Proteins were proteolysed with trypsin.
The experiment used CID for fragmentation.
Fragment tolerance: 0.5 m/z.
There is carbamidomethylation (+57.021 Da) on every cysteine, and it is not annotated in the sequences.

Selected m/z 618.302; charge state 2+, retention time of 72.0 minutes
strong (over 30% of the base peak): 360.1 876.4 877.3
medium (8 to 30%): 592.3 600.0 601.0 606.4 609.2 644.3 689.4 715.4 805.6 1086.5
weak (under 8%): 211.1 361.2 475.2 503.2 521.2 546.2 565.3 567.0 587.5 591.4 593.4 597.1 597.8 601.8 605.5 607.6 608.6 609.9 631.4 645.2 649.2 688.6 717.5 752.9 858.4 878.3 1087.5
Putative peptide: EVEYAGGGIPLM
Probability: 99%
Modified residues: none
Backbone bonds with an ion: 5 of 11
Measured neutral mass: 1234.589 Da
Residues the ladder does not order: E1-Y4, G7-I9, P10-L11
Assignments:
- 360.1: y3+
- 644.3: y7+
- 715.4: y8+
- 521.2: b4+
- 592.3: b5+
- 649.2: b6+
- 876.4: b9+
- 1086.5: b11+
- 211.1: b2-H2O+
- 503.2: b4-H2O+
- 631.4: b6-H2O+
- 858.4: b9-H2O+
- 609.2: precursor-H2O++
- 361.2: y3+ iso1
- 593.4: b5+ iso1
- 645.2: y7+ iso1
- 877.3: b9+ iso1
- 1087.5: b11+ iso1